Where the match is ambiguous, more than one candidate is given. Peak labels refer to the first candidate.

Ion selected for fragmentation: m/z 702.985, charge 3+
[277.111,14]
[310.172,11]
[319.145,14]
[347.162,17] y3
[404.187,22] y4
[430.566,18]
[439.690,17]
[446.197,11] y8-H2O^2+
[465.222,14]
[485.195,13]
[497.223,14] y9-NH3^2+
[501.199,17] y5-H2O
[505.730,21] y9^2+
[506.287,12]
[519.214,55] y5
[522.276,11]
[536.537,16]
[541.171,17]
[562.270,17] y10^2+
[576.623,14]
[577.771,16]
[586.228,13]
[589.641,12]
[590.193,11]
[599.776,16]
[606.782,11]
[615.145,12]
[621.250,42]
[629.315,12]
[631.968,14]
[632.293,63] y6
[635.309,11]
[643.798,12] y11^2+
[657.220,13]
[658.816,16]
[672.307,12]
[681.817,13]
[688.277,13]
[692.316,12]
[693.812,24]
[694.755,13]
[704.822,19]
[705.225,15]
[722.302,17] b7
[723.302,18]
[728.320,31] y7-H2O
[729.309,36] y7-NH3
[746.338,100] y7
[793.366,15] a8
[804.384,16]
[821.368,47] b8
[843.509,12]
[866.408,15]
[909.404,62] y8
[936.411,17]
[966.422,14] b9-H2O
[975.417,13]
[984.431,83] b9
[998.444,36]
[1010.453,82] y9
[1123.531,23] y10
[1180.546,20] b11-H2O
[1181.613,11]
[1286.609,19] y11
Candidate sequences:
* TVDEGYGVYLTYNLDGGDR [0.99]
Elemental formula: C92H135N23O34 | Monoisotopic mass: 2105.9542 Da | Cleavages seen: 10 of 18 | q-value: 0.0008 | Neutral mass: 2105.933 Da | Order not fixed by the main ion series: T1-G7, G17-R19

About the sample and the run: Peptides were produced with trypsin as the protease. Fragmentation: CID; instrument: timsTOF Pro.